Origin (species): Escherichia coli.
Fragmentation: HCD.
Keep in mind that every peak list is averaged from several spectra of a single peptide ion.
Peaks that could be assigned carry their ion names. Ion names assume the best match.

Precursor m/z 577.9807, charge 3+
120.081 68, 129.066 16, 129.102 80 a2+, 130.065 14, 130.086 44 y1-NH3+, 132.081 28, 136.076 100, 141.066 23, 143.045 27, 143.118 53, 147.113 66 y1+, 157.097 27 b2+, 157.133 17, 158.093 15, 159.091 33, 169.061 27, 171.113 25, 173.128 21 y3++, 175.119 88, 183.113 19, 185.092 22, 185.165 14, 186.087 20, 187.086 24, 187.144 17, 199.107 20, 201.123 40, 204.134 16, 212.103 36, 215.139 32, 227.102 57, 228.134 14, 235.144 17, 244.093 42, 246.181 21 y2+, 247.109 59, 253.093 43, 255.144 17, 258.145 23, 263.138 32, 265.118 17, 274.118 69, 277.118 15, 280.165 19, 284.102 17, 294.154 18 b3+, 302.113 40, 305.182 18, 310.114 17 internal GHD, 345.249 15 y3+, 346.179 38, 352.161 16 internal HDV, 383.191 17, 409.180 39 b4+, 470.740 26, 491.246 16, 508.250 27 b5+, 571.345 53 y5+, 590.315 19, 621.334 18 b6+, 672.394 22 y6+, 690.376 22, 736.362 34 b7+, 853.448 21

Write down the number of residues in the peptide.
Number of residues: 16.

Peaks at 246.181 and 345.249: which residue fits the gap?
Observed difference: 99.068. Matching residue: valine (V). Residue mass: 99.068.

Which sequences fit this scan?
VGHDVLDPNLTPEVVK, 99%

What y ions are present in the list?
y1, y2, y3, y5 and y6.